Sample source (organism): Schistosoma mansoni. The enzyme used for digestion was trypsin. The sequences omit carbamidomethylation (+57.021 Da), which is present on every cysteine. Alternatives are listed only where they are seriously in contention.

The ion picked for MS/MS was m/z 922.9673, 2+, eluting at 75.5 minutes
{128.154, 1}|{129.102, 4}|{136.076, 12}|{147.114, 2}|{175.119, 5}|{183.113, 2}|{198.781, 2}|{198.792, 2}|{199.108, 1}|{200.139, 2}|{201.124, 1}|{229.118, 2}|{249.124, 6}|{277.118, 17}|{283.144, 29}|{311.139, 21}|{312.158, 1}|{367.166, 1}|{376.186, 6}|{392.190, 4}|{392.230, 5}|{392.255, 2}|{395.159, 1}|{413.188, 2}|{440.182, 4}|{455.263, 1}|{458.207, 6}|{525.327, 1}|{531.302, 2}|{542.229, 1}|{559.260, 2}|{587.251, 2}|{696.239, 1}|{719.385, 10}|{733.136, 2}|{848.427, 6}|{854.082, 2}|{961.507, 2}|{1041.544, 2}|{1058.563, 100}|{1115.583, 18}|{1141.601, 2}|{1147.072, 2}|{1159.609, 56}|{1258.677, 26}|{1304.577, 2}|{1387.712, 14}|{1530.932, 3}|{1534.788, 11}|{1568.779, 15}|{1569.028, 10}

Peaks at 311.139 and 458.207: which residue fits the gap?
For a gap of 147.068, the match is phenylalanine (F), with residue mass 147.068.

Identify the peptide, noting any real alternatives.
FYFEVTPIESTGLWR
Probability correct: 0.99

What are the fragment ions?
imm. Y at 136.076; y1 at 175.119; internal VT-H2O at 183.113; internal TP at 199.108; internal VT at 201.124; internal EV at 229.118; internal FE-CO at 249.124; internal FE at 277.118; a2 at 283.144; b2 at 311.139; internal FEV at 376.186; internal YFE at 440.182; b3 at 458.207; y4 at 531.302; b4 at 587.251; y6 at 719.385; y7 at 848.427; y8 at 961.507; y9-NH3 at 1041.544; y9 at 1058.563; y10-H2O at 1141.601; y10 at 1159.609; y11 at 1258.677; y12 at 1387.712; y13 at 1534.788

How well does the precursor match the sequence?
The theoretical m/z is 922.9645, which gives an error of +3.0 ppm.